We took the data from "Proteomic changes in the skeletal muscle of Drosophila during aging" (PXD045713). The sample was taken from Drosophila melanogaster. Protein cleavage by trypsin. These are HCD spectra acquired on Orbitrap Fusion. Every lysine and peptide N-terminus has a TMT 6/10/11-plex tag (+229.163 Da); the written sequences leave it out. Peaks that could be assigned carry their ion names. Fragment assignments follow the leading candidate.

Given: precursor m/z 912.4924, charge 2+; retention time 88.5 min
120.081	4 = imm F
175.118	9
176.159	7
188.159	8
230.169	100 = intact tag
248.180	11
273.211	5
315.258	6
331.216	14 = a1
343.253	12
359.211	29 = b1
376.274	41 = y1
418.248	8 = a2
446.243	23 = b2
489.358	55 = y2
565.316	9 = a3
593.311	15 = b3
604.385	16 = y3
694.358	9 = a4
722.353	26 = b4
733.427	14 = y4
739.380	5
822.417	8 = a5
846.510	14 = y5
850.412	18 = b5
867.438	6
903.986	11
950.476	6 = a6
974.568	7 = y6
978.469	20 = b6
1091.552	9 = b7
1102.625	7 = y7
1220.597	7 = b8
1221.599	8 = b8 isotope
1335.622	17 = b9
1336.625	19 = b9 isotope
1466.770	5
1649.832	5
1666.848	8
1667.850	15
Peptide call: ESFEQQLEDLK (99%)
Modified residues: only the fixed ones
Elemental formula: C75[13C]8H132N16[15N]2O27
Calculated mass: 1822.9718 Da
Precursor mass error: -0.9 ppm
Explained intensity: 82%
Bond coverage: 10 of 10
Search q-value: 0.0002
Order not shown by the fragments: none